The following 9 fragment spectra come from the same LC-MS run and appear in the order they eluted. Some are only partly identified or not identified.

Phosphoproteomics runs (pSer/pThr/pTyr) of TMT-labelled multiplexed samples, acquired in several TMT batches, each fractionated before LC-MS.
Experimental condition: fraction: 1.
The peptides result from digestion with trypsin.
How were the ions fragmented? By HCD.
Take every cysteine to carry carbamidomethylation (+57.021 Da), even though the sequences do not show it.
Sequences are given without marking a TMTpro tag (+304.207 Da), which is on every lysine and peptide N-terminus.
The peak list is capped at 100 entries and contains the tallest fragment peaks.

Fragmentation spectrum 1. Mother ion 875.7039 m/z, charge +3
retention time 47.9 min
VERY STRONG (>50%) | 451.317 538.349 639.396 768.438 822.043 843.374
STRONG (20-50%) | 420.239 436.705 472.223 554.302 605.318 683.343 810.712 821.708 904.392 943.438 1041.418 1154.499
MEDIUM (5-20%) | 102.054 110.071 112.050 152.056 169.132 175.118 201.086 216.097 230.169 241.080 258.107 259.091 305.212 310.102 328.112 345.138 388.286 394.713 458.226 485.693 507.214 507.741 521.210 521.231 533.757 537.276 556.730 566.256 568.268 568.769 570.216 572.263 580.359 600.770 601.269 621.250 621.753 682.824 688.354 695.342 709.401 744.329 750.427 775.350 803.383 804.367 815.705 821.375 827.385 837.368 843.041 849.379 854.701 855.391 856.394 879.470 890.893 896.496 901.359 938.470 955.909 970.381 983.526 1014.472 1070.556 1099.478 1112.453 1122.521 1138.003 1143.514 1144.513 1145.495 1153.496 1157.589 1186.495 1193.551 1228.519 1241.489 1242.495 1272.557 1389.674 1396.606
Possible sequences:
1. DGQT[+79.9663]DS[+79.9663]AAEESSSQETSK (99%)
Intensity explained: 32%
Ions assigned: y3 (639.396), y1 (451.317), y2 (538.349), y4 (768.438), b3 (605.318), b1 (420.239), b7-H3PO4 (1041.418), b4-H3PO4 (688.354), y5 (896.496), b8-H3PO4 (1112.453), y6 (983.526), b5-H3PO4 (803.383), precursor-H3PO4 3+ (843.041), y5-NH3 (879.470), y4-H2O (750.427), y8 (1157.589), tag ion (305.212), y7 (1070.556), b5 (901.359), b9-H3PO4 isotope (1242.495), b6-H3PO4 (970.381), b9-H3PO4 (1241.489), int. SQE (345.138), imm(E) (102.054)

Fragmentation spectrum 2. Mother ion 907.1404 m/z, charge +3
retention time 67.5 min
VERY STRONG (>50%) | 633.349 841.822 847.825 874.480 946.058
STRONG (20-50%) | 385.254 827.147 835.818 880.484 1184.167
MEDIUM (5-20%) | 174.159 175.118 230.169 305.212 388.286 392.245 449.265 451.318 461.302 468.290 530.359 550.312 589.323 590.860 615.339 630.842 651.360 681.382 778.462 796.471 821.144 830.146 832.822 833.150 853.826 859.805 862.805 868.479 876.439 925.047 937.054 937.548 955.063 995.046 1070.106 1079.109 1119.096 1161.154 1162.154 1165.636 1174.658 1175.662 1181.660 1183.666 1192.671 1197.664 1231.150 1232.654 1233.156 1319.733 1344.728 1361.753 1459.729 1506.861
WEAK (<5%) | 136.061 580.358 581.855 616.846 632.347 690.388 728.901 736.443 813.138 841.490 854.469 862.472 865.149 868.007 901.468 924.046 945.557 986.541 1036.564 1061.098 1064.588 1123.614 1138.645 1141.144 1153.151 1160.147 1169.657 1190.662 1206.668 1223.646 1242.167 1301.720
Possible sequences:
1. SGTT[+79.9663]PKPVTNATPGRT[+79.9663]PLR (98%)
Intensity explained: 39%
Ions assigned: b4-H3PO4 (633.349), y15-H3PO4 2+ (946.058), precursor-H3PO4 3+ (874.480), y3 (385.254), y1 (175.118), b6 2+ (630.842), y15 2+ (995.046), y13-H3PO4 (1361.753), y7-H3PO4 (778.462), b1 (392.245), tag ion (305.212), y13 (1459.729), y4-H3PO4 (468.290), y13-H3PO4 2+ (681.382), y7 (876.439), b3 (550.312), y11-H3PO4 (1165.636), b2 (449.265), b16-H3PO4 2+ (1119.096), b6-H3PO4 2+ (581.855), precursor-NH3 3+ (901.468), b8 2+ (728.901), y16-H3PO4 2+ (1036.564), y15-NH3 2+ (986.541), y10-H3PO4 (1064.588)

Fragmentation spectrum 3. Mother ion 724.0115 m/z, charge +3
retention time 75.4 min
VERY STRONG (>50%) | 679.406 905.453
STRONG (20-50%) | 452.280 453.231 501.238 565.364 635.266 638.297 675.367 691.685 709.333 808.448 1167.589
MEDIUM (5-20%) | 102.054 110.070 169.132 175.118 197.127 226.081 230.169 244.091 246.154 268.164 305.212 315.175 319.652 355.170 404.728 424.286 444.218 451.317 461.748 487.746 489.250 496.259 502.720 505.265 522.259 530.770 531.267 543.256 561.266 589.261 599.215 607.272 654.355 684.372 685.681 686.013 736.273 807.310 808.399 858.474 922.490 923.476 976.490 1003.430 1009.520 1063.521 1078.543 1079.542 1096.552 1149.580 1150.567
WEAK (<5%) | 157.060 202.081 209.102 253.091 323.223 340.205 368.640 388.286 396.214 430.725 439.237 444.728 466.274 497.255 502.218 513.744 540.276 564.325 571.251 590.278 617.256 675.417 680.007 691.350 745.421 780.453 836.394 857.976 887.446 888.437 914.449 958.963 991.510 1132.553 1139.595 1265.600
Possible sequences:
1. FLNENSSAPVAHGES[+79.9663]AR (99%)
Intensity explained: 59%
Ions assigned: b3 (679.406), b1 (452.280), y9-H3PO4 2+ (453.231), b4 (808.448), b2 (565.364), y5-H3PO4 (501.238), y6-H3PO4 (638.297), y7-H3PO4 (709.333), b8 (1167.589), y2 (246.154), b5 (922.490), y9 (1003.430), b8-NH3 (1150.567), y6-H3PO4 2+ (319.652), y10-H3PO4 (976.490), y11-H3PO4 (1063.521), y7-H3PO4 2+ (355.170), b7 (1096.552), int. PV-CO (169.132), int. APV (268.164), y1 (175.118), b7-H2O isotope (1079.542), imm(H) (110.070), imm(E) (102.054), y8-H3PO4 (808.399), int. NE (244.091), tag ion (305.212), b7-H2O (1078.543), y5 (599.215), b6 (1009.520), int. PV (197.127), y3-H3PO4 (315.175), b8-H2O (1149.580), y7 (807.310), a1 (424.286), y6 (736.273), y4-H3PO4 (444.218), int. NE-H2O (226.081), y9 2+ isotope (502.720), y9 2+ (502.218), precursor-H3PO4 3+ (691.350), int. NS (202.081), a8 (1139.595), a4 (780.453), int. AH (209.102), y6 2+ (368.640), b6-H2O (991.510)

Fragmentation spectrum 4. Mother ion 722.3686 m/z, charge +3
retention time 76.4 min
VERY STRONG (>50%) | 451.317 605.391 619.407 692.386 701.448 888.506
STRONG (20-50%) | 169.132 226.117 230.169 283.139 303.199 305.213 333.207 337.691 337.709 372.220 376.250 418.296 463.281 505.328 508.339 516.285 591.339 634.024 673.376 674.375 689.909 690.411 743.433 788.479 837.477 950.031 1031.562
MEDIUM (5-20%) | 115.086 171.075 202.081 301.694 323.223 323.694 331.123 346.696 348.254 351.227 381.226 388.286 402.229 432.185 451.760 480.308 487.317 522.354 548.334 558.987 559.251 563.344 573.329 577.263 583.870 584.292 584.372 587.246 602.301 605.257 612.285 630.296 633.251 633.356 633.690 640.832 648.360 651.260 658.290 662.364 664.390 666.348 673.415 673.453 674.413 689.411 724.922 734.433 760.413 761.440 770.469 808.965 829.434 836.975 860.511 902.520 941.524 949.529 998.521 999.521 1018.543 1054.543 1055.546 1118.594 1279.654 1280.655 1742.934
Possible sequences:
1. ISPVSNESTSSS[+79.9663]PGK (98%)
Intensity explained: 30%
Peptide ends: one end was not made by the enzyme
Ions assigned: y3 (605.391), b4 (701.448), y1 (451.317), y2 (508.339), b2 (505.328), y3 2+ (303.199), b5 (788.479), y4-H3PO4 2+ (337.709), b1 (418.296), b7 (1031.562), tag ion (305.213), b6 (902.520), y4-H3PO4 (674.413), b3-H2O (584.372), b8 (1118.594), y5-H3PO4 (761.440), b5-H2O (770.469), y5-H3PO4 2+ (381.226), int. SNE (331.123), y7-H3PO4 (949.529), b2-H2O (487.317), a4 (673.453), y8-NH3 2+ (559.251)

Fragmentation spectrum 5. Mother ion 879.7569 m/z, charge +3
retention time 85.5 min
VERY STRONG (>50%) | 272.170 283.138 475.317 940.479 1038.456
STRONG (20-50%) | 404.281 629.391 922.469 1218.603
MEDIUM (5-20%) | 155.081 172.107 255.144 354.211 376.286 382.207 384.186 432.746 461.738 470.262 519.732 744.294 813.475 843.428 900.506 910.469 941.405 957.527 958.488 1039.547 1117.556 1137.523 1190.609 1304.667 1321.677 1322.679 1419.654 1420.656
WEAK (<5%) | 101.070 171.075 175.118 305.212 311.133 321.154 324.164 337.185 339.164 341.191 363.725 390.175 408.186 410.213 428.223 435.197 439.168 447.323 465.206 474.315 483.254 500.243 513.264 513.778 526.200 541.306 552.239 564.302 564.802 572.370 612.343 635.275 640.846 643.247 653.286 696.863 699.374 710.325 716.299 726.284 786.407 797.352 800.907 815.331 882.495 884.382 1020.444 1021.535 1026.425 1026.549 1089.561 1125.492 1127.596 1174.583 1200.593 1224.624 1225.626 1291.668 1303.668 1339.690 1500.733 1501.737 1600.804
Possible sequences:
1. VAPGPSSGCTPGQVPGSSALSS[+79.9663]PR (99%)
Intensity explained: 78%
Ions assigned: b2 (475.317), y10-H3PO4 (940.479), int. PGQ (283.138), y10 (1038.456), y2 (272.170), b1 (404.281), b4 (629.391), b10 (1218.603), y14-H3PO4 isotope (1322.679), y14-H3PO4 (1321.677), b8 (957.527), int. PGQV (382.207), b9 (1117.556), b6 (813.475), y10 2+ (519.732), y14 isotope (1420.656), y11-H3PO4 (1039.547), y14 (1419.654), b7 (900.506), int. PG (155.081), a1 (376.286), a10 (1190.609), y2-NH3 (255.144), int. TPGQ (384.186), y9 (941.405), y9-H3PO4 (843.428), y11 (1137.523), y4-H3PO4 (428.223), y1 (175.118), y10-H2O (1020.444), y6 (710.325), imm(Q) (101.070), b10-H2O (1200.593), y13-NH3 2+ (653.286), tag ion (305.212), int. PGPS (339.164), a9 (1089.561), y7-H3PO4 (699.374), y7-H2O 2+ (390.175), a2 (447.323), b13 isotope (1501.737), y4 (526.200), y8 (884.382), y3-H3PO4 (341.191), b3 (572.370), b13 (1500.733), y6-H3PO4 (612.343), y8-H3PO4 (786.407), int. PGSSAL (513.264), y3 (439.168), y13-H3PO4 isotope (1225.626), y5-H3PO4 (541.306), y13-H3PO4 (1224.624), y7 (797.352), b7-H2O (882.495)

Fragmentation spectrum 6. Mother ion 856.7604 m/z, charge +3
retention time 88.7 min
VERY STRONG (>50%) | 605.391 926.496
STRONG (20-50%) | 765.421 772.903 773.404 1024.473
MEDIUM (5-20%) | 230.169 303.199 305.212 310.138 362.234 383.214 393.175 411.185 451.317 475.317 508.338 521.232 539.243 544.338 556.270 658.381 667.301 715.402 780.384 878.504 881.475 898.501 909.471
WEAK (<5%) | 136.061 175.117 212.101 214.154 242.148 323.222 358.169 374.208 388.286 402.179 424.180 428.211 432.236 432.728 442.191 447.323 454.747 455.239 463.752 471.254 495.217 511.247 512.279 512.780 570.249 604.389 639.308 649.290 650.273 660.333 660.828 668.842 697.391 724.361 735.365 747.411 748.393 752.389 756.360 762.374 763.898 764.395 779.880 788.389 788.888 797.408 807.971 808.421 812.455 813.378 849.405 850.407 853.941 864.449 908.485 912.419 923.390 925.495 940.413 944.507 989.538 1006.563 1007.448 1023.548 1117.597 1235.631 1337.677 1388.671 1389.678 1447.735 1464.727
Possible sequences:
1. GIS[+79.9663]NGPNPPDTQQLCPGK (99%)
Intensity explained: 76%
Ions assigned: y3 (605.391), b7-H3PO4 (926.496), y4 (765.421), y11 2+ isotope (773.404), b7 (1024.473), y11 2+ (772.903), int. PPDTQQ (667.301), y2 (508.338), b5-H3PO4 (715.402), y1 (451.317), b4-H3PO4 (658.381), y3 2+ (303.199), int. PPD (310.138), y5 (878.504), int. PPDTQ (539.243), b2 (475.317), int. PPDT (411.185), b3-H3PO4 (544.338), b1 (362.234), tag ion (305.212), y4 2+ (383.214), int. PNPPD (521.232), y11-NH3 2+ (764.395), b5 (813.378), b10-H3PO4 (1235.631), y6 (1006.563), y4-NH3 (748.393), b6-H3PO4 (812.455), int. PN (212.101), a2 (447.323), int. PDTQQ (570.249), y6-NH3 (989.538), b7-NH3 (1007.448), b8-H3PO4 (1023.548), y10 (1447.735), int. QL (242.148), y4-H2O (747.411), int. QLC (402.179), y7-NH3 (1117.597), int. TQQ (358.169), b12-H3PO4 (1464.727), int. PDTQ (442.191), int. QL-CO (214.154), y11-H2O 2+ (763.898), b4 (756.360), int. NPPD (424.180), int. TQQL (471.254)

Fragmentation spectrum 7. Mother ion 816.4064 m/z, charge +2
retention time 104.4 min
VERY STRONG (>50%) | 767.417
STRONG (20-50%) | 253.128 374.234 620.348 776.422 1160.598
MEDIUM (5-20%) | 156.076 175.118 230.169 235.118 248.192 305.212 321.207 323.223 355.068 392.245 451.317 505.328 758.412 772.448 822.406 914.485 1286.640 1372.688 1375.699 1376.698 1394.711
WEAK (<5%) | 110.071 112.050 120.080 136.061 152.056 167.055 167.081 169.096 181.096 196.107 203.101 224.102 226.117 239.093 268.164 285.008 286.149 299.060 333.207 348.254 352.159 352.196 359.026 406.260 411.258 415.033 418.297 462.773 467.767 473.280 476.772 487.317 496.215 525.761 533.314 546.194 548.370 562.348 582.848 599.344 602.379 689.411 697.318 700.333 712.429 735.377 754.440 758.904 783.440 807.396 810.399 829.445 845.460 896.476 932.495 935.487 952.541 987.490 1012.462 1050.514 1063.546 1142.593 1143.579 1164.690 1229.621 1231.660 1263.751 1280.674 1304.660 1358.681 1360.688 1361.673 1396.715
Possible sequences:
1. S[+79.9663]PQLSDFGLQR (99%)
Intensity explained: 37%
Ions assigned: precursor-H3PO4 2+ (767.417), y10 (1160.598), y5 (620.348), b6-H3PO4 (914.485), tag ion (305.212), y1 (175.118), y7 (822.406), y8 (935.487), y10-H2O (1142.593), precursor-H2O 2+ (807.396), imm(F) (120.080), y6 (735.377), b3-H3PO4 (599.344), y4 (473.280), b4-H3PO4 (712.429), y2-NH3 (286.149), b6 (1012.462), y10-NH3 (1143.579), y9 (1063.546), b9-H3PO4 (1231.660), b3 (697.318), b4 (810.399)

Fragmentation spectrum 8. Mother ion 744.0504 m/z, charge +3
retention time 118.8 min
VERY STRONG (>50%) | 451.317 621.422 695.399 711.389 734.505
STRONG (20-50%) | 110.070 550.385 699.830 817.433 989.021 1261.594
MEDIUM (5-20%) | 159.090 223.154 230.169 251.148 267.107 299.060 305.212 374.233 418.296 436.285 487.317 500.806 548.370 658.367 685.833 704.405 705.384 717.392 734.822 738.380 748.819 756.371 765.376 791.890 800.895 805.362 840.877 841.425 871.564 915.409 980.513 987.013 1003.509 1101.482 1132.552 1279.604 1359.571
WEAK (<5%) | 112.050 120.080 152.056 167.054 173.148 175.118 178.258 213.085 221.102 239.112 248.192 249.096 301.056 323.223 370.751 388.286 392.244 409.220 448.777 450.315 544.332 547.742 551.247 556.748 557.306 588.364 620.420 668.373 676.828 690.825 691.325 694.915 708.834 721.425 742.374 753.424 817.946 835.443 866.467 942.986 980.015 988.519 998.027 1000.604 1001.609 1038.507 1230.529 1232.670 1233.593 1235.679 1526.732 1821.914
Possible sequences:
1. S[+79.9663]LTNDWEEHLAVK (80%)
2. SLT[+79.9663]NDWEEHLAVK (15%)
These differ only in where the modification sits.
Ions assigned for the first candidate: y3 (621.422), y1 (451.317), precursor-H3PO4 3+ (711.389), y4 (734.505), y2 (550.385), imm(H) (110.070), b9-H3PO4 2+ (699.830), b8-H3PO4 (1261.594), b5-H3PO4 (817.433), b9 2+ (748.819), b11-H3PO4 2+ (791.890), b5 (915.409), b8 (1359.571), y5 2+ (436.285), b10-H3PO4 2+ (756.371), imm(W) (159.090), b7-H3PO4 (1132.552), y5 (871.564), tag ion (305.212), b10 2+ (805.362), b2-H3PO4 (487.317), b6-H3PO4 (1003.509), int. HL (251.148), y8 2+ (658.367), b6 (1101.482), b12-H3PO4 2+ (841.425), int. EH (267.107), int. HL-CO (223.154), y6 2+ (500.806), b11 2+ (840.877), y6 isotope (1001.609), b7 (1230.529), int. EH-CO (239.112), y6 (1000.604), int. EH-H2O (249.096), b3-H3PO4 (588.364)

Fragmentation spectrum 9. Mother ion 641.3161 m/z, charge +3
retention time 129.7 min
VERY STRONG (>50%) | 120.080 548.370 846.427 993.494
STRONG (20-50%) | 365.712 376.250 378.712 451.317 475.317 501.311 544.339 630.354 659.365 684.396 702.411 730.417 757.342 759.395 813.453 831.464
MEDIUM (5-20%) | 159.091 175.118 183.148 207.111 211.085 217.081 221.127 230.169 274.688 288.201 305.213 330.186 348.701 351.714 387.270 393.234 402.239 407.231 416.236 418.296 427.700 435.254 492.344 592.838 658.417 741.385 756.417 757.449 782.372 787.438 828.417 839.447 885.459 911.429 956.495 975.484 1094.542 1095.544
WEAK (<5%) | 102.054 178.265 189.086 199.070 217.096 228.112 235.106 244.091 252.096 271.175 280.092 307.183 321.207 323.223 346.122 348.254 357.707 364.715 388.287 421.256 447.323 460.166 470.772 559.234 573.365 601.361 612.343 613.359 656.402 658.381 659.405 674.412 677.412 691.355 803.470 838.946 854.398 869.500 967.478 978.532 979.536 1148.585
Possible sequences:
1. AVS[+79.9663]WTFSEENVIR (99%)
Intensity explained: 51%
Ions assigned: y7 (846.427), imm(F) (120.080), y8 (993.494), y6 (759.395), y5 (630.354), b5-H3PO4 (831.464), b1 (376.250), b4-H3PO4 (730.417), b2 (475.317), y4 (501.311), b3-H3PO4 (544.339), y1 (175.118), y2 (288.201), b5-H2O (911.429), imm(W) (159.091), y9 (1094.542), y7-H2O (828.417), int. FS-CO (207.111), y3 (387.270), tag ion (305.213), int. SE (217.081), y8-H2O (975.484), y6-H2O (741.385), a1 (348.254), y5-H2O (612.343), int. FS (235.106), imm(E) (102.054), y2-NH3 (271.175), int. SE-CO (189.086), int. EN (244.091), int. SEEN (460.166), int. FS-H2O (217.096), b6-H3PO4 (978.532), a2 (447.323), int. SEE (346.122), int. SE-H2O (199.070)